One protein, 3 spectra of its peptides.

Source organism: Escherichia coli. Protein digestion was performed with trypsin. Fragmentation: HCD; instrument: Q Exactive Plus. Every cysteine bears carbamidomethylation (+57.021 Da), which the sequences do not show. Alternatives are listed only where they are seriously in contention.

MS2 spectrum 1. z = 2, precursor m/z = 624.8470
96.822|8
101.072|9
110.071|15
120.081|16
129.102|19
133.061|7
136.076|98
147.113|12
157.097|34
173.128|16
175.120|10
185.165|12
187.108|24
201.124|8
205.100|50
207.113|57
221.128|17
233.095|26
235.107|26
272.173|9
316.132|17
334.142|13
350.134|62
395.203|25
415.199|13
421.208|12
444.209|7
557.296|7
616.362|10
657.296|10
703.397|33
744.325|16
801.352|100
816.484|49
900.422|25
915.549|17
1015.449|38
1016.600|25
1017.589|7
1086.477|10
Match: TMTVISEQVIK 0.99
Interpreted peaks: 101.072 is immonium Q | 129.102 is y1-H2O | 147.113 is y1 | 205.100 is a2 | 233.095 is b2 | 316.132 is b3-H2O | 334.142 is b3 | 415.199 is b4-H2O | 444.209 is internal SEQV | 616.362 is y5 | 703.397 is y6 | 816.484 is y7 | 915.549 is y8 | 1016.600 is y9
Further peaks fit a co-eluting peptide: YADVGSFDYGR (2+, m/z 625.28): 175.120 is y1 | 235.107 is b2 | 350.134 is b3 | 395.203 is y3 | 657.296 is y5 | 744.325 is y6 | 801.352 is y7 | 900.422 is y8 | 1015.449 is y9 | 1086.477 is y10

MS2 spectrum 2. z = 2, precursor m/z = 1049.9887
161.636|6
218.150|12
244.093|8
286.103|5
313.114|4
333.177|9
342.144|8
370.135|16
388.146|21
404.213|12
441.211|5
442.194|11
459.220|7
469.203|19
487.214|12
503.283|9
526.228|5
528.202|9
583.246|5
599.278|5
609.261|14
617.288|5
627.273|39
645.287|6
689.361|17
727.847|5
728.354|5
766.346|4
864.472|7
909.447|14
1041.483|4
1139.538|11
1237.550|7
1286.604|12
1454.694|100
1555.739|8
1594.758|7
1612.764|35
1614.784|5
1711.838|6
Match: GSDGAVGTPAFTEGYWVADAK 0.99
Interpreted peaks: 218.150 is y2 | 244.093 is internal DGA | 333.177 is y3 | 370.135 is b5-H2O | 388.146 is b5 | 404.213 is y4 | 459.220 is a6 | 469.203 is b6-H2O | 487.214 is b6 | 503.283 is y5 | 526.228 is b7-H2O | 617.288 is a8 | 627.273 is b8-H2O | 645.287 is b8 | 689.361 is y6 | 727.847 is y13²⁺ | 728.354 is y13²⁺ M+1 | 909.447 is y8 | 1041.483 is prec-NH3²⁺ | 1139.538 is y10 | 1286.604 is y11 | 1454.694 is y13 | 1555.739 is y14 | 1594.758 is y15-H2O | 1612.764 is y15 | 1711.838 is y16

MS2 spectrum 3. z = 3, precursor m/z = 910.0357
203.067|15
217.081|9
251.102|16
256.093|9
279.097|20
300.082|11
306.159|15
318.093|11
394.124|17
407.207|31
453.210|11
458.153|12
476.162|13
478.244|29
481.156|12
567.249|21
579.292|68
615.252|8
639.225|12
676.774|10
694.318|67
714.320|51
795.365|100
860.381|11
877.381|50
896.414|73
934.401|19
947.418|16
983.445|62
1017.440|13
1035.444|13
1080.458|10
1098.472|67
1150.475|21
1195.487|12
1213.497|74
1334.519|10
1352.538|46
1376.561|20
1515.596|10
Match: VDTHNFYGTDSDYDDSTTDTATMR 0.99
Interpreted peaks: 203.067 is internal DS | 217.081 is internal DT | 251.102 is internal DY-CO | 279.097 is internal DY | 300.082 is internal DSD-H2O | 306.159 is y2 | 318.093 is internal DSD | 394.124 is internal DYD | 407.207 is y3 | 453.210 is b4 | 478.244 is y4 | 481.156 is internal DSDY | 567.249 is b5 | 579.292 is y5 | 676.774 is b12²⁺ | 694.318 is y6 | 714.320 is b6 | 795.365 is y7 | 877.381 is b7 | 896.414 is y8 | 934.401 is b8 | 983.445 is y9 | 1017.440 is b9-H2O | 1035.444 is b9 | 1080.458 is y10-H2O | 1098.472 is y10 | 1150.475 is b10 | 1195.487 is y11-H2O | 1213.497 is y11 | 1334.519 is b12-H2O | 1352.538 is b12 | 1376.561 is y12 | 1515.596 is b13

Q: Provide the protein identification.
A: Catecholate siderophore receptor Fiu (fiu, Q8X7W7).

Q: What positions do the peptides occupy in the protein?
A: TMTVISEQVIK (74-84), VDTHNFYGTDSDYDDSTTDTATMR (290-313), GSDGAVGTPAFTEGYWVADAK (690-710).

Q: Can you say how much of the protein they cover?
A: Sequence coverage: 56/760 residues, 7%.